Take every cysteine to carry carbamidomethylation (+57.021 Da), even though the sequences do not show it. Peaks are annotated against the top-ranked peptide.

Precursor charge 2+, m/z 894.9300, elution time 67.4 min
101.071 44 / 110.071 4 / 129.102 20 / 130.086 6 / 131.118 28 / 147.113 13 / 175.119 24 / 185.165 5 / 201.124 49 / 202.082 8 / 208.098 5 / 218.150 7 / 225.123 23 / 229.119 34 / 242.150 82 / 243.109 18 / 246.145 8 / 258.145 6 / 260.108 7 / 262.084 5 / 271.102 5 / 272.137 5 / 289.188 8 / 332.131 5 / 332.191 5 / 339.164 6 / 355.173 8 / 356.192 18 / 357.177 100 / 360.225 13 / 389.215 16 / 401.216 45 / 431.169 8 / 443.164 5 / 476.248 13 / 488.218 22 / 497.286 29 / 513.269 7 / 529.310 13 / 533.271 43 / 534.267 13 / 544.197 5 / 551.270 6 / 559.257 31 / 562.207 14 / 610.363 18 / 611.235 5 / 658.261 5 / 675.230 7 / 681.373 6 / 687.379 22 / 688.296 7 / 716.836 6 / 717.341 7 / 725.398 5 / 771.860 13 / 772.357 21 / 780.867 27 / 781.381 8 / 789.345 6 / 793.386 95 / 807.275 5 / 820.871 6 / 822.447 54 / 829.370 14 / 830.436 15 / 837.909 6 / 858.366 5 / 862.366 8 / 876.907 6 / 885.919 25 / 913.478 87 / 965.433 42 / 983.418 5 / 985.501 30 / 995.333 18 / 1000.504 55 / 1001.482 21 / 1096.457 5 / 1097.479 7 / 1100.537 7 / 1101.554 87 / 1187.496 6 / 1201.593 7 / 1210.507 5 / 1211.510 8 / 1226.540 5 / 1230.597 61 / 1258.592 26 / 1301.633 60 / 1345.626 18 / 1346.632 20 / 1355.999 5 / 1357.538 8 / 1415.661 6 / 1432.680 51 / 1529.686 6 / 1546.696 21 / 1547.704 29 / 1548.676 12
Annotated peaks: 147.113 (y1 +K); 218.150 (y2 +A); 289.188 (y3 +A); 360.225 (y4 +A); 497.286 (y5 +H); 610.363 (y6 +I); 725.398 (y7 +D); 822.447 (y8 +P); 985.501 (y9 +Y); 1100.537 (y10 +D); 1201.593 (y11 +T); 1258.592 (y12 +G); 1345.626 (y13 +S); 1432.680 (y14 +S); 716.836 (y14++); 1547.704 (y15 +N(deam)); 242.150 (b2 +IQ); 357.177 (b3 +N(deam)); 129.102 (y1-H2O); 130.086 (y1-NH3); 201.124 (y2-NH3); 1415.661 (y14-NH3); 1529.686 (y15-H2O); 829.370 (y16-H2O++); 225.123 (b2-NH3); 339.164 (b3-H2O); 885.919 (p-H2O++); 534.267 (int. PDIHA); 101.071 (imm. Q); 110.071 (imm. H); 717.341 (y14++ 13C); 1346.632 (y13 13C)
Peptide candidates: {"IQN(deam)SSGTDYPDIHAAAK": 0.55, "IQNSSGTDYPDIHAAAK at M+1": 0.45}
Neutral mass: 1787.845 Da
Likely interfering peptide: DIQMAETSPEGTKPER (2+, m/z 894.93): 175.119 (y1); 229.119 (b2); 401.216 (y3); 488.218 (b4); 529.310 (y4); 559.257 (b5); 687.379 (y6); 688.296 (b6); 789.345 (b7); 913.478 (y8); 1000.504 (y9); 1101.554 (y10); 1230.597 (y11); 1301.633 (y12)

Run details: Sample origin: Homo sapiens. Experimental condition: material: cell line. Proteins were subjected to digestion with trypsin. For these spectra the fragmentation method was HCD.